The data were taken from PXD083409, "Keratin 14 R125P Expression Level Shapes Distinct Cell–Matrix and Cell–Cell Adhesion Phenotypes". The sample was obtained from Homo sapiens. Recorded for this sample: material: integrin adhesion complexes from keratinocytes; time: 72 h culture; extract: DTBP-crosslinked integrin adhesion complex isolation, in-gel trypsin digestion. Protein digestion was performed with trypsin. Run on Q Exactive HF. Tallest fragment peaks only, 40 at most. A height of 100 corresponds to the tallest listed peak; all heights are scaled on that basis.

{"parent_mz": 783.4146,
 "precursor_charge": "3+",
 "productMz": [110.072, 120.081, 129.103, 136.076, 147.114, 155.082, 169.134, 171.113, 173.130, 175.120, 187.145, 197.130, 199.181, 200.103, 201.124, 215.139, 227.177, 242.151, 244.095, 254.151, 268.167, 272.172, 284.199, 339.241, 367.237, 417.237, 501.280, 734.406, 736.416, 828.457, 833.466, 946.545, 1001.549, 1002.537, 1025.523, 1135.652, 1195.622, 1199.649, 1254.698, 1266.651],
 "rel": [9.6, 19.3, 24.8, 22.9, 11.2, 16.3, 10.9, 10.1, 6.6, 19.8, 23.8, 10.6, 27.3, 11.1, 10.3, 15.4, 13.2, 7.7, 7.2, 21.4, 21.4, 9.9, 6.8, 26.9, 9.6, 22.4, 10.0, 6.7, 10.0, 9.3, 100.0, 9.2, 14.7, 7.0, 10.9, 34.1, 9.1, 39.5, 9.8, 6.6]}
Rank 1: IIGLDQVAGM[Oxidation]SETALPGAFK[Carbamidomethyl]TR
How sure: doubtful, 35%
Precursor neutral mass: 2347.222 Da
Peak identities:
imm. F: 120.081
y(1): 175.120
a(2): 199.181
b(2): 227.177
int LPG: 268.167
b(3): 284.199
y(7)^2: 417.237
y(6): 736.416
y(7): 833.466
y(8): 946.545